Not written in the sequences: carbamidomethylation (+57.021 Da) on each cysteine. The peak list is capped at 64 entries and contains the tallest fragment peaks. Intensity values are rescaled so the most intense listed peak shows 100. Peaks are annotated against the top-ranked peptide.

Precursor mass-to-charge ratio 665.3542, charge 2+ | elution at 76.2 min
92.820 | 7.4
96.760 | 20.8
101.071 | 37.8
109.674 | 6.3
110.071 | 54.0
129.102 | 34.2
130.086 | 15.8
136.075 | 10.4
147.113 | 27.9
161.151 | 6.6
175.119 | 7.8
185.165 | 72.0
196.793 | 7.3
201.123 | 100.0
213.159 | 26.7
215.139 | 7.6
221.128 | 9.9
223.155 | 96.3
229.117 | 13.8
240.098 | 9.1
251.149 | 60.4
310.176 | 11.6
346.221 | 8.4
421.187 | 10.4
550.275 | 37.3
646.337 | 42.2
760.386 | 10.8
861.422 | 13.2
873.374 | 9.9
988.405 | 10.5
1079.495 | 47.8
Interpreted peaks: {"147.113": "y1 +K", "646.337": "y6", "760.386": "y7 +N", "861.422": "y8 +T", "213.159": "b2 +IV", "129.102": "y1-H2O", "130.086": "y1-NH3", "550.275": "y10-H2O 2+", "185.165": "a2", "101.071": "immonium Q"}
Proposed sequence: IVQQTNPIDSSK
Reliability: 0.90
Mods: none; Molecular formula: C56H96N16O21; Theoretical neutral mass: 1328.6936 Da; Precursor error: +0.2 ppm; Bond coverage: 5 of 11; Measured neutral mass: 1328.694 Da

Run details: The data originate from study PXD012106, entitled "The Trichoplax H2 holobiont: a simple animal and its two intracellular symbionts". Source species: Trichoplax sp. H2. Protease used: trypsin. The measurements used Q Exactive as the mass spectrometer and HCD for fragmentation.